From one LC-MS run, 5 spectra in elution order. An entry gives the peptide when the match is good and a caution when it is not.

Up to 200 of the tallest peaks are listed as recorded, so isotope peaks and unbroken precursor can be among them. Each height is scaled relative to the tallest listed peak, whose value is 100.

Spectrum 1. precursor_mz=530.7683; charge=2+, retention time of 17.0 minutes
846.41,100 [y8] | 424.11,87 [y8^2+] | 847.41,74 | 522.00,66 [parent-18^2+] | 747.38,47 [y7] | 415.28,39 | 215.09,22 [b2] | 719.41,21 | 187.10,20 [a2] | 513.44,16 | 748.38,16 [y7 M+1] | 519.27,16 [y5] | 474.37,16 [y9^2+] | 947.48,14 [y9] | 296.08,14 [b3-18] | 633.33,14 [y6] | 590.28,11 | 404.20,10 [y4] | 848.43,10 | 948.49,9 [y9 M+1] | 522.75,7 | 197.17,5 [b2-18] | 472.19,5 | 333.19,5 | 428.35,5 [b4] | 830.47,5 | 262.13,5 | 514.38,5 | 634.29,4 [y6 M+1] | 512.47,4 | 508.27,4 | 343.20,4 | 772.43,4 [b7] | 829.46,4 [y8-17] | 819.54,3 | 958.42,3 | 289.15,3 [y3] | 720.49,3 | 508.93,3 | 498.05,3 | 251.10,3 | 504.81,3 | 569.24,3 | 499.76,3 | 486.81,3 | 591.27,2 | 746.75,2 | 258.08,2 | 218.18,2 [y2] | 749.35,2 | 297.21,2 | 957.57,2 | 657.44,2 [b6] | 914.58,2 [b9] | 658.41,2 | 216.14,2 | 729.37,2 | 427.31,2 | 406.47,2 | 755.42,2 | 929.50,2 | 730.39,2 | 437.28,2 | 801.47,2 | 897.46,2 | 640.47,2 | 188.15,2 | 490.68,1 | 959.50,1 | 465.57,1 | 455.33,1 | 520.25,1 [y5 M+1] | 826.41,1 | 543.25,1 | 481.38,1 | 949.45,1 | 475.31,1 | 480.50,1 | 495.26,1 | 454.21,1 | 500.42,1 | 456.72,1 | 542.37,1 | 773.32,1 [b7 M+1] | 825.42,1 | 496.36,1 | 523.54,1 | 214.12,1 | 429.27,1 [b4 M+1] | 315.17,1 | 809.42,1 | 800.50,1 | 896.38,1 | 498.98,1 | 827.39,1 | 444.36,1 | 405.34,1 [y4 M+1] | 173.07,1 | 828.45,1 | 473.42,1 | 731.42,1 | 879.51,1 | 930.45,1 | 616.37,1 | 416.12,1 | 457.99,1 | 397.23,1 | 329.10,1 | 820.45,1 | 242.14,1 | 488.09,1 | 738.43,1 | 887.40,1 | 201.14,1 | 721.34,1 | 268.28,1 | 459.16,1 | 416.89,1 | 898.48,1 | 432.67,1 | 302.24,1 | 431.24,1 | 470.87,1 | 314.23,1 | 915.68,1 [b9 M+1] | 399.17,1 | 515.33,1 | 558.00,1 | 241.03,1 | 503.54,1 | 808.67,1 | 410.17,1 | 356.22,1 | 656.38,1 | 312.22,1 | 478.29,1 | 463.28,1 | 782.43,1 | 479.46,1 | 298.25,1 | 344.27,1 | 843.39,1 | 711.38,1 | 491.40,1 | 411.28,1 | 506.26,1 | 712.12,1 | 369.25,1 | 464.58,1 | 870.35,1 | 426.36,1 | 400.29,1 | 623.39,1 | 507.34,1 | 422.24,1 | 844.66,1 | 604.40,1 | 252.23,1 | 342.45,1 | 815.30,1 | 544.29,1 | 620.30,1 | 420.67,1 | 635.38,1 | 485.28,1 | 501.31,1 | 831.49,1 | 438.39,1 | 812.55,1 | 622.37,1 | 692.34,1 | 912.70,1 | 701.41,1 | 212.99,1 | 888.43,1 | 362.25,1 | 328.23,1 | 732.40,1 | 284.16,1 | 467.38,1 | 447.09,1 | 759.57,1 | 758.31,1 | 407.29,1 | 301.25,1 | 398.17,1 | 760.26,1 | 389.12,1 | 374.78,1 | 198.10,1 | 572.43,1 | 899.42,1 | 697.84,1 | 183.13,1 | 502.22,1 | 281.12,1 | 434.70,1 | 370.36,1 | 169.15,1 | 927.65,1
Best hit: ITVNNDDAAK, 99%

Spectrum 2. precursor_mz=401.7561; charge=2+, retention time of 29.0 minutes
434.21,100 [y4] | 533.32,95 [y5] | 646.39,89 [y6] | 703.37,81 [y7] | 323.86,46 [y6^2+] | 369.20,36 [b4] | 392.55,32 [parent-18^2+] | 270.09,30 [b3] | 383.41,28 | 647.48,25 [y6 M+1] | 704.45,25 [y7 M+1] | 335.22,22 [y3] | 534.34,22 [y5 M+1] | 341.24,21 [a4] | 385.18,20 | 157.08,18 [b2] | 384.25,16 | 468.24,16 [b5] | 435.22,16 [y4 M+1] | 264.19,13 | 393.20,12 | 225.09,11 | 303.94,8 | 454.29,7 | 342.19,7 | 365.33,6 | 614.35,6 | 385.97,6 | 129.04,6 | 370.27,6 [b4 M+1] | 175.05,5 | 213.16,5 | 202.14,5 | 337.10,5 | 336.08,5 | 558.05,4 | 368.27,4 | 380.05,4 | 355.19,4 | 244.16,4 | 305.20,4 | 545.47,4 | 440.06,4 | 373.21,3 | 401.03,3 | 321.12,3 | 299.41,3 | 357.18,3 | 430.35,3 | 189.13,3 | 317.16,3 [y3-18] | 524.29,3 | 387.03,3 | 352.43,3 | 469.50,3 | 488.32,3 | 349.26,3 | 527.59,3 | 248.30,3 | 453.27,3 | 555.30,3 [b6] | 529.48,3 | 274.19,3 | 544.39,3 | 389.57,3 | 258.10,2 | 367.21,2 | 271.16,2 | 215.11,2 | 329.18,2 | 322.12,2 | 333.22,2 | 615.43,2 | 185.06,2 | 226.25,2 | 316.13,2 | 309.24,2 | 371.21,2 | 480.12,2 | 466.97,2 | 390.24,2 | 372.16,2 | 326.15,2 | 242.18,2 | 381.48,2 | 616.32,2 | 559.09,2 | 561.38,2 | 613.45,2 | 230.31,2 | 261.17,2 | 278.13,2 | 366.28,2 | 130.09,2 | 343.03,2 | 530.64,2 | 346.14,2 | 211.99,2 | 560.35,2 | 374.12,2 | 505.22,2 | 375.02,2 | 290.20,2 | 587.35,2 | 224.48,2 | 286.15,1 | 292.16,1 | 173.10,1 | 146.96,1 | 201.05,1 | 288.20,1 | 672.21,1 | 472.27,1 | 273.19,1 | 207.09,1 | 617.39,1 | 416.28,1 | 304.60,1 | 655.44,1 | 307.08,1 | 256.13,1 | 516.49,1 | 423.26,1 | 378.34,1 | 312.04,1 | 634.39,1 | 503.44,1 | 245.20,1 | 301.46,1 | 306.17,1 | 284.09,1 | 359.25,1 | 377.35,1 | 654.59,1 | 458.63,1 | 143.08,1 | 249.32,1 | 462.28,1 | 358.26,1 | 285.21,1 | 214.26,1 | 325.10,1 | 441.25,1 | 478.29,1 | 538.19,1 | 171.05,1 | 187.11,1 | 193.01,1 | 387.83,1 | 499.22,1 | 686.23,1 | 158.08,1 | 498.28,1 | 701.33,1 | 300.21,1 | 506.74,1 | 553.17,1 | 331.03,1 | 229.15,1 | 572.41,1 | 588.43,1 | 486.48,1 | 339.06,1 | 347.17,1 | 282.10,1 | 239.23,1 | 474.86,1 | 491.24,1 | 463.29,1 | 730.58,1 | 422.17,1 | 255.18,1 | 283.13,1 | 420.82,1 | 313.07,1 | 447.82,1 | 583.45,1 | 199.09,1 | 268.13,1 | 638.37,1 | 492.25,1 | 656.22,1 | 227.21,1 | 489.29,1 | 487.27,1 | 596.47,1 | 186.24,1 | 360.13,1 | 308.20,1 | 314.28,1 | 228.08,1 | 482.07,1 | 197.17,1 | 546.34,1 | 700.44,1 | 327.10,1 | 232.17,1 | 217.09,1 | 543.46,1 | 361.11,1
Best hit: VGLVVSTK, 50%; alternatively VGIVVSTK, 50%

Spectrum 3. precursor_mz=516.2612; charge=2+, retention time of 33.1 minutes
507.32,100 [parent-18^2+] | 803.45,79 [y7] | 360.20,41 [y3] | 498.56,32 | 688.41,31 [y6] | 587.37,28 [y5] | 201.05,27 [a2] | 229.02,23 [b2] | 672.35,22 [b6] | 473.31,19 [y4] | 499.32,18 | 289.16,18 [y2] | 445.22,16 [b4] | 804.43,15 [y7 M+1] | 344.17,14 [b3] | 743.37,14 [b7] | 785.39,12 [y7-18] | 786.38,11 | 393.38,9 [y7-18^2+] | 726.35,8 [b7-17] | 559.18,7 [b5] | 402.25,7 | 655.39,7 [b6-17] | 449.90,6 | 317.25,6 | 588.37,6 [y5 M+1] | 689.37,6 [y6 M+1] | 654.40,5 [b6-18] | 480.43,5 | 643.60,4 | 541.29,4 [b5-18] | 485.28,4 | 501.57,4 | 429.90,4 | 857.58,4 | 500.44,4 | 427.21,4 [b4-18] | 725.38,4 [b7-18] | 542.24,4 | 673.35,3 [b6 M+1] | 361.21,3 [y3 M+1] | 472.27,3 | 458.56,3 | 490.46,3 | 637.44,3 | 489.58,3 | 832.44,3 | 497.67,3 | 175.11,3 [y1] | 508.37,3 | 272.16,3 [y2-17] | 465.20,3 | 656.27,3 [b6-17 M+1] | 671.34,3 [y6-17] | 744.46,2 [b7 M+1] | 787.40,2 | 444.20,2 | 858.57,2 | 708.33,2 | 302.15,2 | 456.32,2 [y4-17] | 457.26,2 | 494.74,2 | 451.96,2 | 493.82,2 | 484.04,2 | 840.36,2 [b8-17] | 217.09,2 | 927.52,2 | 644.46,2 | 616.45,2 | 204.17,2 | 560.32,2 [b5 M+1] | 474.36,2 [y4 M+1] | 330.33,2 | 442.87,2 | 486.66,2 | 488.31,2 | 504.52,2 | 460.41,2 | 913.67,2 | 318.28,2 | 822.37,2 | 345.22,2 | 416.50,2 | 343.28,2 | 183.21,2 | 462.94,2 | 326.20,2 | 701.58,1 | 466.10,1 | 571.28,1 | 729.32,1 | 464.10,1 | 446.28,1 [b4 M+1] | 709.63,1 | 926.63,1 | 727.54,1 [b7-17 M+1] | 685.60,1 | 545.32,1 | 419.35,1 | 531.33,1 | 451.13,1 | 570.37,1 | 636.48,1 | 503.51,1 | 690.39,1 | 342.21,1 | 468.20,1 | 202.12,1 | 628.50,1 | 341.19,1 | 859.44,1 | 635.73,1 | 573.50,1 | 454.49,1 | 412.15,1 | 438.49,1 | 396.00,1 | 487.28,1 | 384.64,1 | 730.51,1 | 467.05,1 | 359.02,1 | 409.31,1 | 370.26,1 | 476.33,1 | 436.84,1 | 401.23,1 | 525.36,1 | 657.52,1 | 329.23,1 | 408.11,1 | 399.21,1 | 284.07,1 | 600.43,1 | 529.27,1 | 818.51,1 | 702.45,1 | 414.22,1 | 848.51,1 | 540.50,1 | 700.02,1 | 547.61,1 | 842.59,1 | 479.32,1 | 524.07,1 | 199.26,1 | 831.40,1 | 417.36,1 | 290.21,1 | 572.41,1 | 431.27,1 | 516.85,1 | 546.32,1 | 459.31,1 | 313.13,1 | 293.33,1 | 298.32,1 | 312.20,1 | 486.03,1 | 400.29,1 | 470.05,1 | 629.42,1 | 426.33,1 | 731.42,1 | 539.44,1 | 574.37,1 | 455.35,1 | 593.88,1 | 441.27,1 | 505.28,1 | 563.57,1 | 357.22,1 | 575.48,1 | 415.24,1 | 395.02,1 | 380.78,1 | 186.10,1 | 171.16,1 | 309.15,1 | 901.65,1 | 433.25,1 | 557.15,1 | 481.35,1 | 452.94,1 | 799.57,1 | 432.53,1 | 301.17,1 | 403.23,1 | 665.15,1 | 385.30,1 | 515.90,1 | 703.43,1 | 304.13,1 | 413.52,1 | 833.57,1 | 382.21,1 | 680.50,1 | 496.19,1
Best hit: DLDTNLANR, 99%

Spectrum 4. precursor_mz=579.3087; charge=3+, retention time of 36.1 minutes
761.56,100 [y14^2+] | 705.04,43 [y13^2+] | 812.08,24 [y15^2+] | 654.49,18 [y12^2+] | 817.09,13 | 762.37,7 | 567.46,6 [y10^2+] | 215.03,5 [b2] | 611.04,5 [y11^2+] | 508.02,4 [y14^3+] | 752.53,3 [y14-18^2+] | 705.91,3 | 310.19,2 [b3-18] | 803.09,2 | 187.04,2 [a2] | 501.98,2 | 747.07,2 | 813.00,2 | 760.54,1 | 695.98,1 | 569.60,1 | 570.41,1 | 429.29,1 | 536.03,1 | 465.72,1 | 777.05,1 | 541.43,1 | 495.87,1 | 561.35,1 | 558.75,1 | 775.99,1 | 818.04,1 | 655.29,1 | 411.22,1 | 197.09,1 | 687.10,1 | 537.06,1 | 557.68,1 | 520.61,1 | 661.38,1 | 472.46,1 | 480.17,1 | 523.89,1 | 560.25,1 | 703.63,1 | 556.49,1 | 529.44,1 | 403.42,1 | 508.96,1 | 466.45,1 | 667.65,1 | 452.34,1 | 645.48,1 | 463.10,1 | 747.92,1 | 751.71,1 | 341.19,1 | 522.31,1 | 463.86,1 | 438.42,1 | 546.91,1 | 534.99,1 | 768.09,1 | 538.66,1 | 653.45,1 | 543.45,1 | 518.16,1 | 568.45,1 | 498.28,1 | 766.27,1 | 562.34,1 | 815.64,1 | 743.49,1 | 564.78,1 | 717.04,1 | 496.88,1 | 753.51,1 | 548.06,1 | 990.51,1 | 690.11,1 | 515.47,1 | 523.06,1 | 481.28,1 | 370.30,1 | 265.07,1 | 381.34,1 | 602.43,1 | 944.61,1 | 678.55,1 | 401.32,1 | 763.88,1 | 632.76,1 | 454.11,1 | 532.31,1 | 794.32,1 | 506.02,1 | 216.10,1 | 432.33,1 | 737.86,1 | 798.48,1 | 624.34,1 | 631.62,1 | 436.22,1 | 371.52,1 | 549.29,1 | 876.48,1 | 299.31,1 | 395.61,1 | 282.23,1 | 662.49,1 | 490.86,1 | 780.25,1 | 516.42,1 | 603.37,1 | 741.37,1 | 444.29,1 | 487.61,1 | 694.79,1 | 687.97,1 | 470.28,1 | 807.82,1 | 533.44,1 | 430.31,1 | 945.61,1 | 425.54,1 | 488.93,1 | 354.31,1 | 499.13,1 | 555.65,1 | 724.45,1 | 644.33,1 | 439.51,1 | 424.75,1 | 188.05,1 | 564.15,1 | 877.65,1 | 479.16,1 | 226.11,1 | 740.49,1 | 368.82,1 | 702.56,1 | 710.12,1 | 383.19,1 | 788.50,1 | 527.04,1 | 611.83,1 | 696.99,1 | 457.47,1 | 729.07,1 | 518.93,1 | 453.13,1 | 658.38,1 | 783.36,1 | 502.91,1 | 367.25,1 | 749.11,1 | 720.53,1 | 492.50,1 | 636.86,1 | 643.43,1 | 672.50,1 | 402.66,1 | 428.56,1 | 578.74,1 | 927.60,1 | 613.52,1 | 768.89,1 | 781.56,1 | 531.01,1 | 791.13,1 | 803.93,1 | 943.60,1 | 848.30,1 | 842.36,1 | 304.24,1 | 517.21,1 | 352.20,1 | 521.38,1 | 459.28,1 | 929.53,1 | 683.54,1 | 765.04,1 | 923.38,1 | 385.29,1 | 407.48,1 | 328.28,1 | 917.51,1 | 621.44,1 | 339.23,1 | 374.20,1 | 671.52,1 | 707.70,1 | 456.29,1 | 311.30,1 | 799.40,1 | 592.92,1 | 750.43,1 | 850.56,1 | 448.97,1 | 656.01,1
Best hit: ITITSSSGLSKEEVER, 90%

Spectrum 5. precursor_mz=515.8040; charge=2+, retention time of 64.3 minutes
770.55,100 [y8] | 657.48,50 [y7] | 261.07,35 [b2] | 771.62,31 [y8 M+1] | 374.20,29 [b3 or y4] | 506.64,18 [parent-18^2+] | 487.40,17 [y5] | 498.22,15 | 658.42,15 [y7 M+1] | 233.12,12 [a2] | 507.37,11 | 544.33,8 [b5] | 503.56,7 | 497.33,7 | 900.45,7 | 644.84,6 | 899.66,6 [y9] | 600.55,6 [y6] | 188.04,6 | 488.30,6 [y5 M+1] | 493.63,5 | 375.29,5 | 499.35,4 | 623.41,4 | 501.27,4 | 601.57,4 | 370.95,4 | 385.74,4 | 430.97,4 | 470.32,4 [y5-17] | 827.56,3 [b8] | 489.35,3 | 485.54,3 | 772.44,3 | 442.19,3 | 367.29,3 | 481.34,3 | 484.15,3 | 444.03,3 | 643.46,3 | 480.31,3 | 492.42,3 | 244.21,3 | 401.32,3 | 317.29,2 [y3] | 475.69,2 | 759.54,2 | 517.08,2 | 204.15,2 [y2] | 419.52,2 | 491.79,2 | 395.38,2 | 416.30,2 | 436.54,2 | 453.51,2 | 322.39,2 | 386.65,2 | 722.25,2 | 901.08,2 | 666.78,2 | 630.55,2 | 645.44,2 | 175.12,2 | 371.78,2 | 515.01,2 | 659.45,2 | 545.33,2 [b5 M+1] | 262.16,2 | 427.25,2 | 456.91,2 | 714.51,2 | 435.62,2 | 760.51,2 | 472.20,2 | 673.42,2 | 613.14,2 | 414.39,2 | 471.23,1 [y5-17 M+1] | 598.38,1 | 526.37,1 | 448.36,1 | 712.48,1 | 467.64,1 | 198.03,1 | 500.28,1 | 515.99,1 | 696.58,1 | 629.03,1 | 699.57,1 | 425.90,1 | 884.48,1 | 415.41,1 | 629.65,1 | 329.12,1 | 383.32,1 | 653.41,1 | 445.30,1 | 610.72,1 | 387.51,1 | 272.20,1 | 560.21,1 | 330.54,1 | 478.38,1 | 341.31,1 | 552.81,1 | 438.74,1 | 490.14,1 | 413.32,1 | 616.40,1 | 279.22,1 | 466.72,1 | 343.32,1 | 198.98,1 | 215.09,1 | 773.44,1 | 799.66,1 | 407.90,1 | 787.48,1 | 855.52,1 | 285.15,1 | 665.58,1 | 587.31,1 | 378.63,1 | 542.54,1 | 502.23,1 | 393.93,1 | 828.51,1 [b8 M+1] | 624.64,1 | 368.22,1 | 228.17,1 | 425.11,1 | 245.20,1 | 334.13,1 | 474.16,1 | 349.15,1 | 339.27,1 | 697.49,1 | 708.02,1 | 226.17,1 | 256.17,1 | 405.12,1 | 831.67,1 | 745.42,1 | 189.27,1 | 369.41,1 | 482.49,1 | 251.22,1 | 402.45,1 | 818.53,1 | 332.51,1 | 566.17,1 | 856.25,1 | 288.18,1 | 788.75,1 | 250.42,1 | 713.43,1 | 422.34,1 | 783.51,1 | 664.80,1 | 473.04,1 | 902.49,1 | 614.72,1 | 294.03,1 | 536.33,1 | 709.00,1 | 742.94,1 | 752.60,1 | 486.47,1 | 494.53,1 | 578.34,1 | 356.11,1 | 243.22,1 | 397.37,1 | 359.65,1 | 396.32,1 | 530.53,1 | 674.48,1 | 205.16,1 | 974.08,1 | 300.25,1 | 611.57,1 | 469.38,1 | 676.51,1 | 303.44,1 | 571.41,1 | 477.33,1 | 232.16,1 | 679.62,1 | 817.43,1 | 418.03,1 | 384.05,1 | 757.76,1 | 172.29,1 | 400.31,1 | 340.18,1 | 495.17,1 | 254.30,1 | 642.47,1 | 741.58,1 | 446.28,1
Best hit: MEIGLIGLGK, 99%

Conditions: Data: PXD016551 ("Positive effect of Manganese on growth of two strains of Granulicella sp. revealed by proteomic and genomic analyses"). The sample was taken from Granulicella sp. Cells bead-beaten in TE buffer, cytosolic proteins separated by SDS-PAGE, lanes cut into 10 slices, in-gel trypsin digestion; EASY-nLC II 76 min gradient, LTQ Orbitrap Velos, data-dependent top-20 CID, positive mode. The sample: strain: 5B5; genome: CP046444; material: cells (cytosolic protein extract); time: day 4 of growth; medium: PSYL5 medium. Protein cleavage by trypsin. Setup: LTQ Orbitrap Velos, CID. Low-resolution MS/MS; allow 0.5 m/z on fragment masses.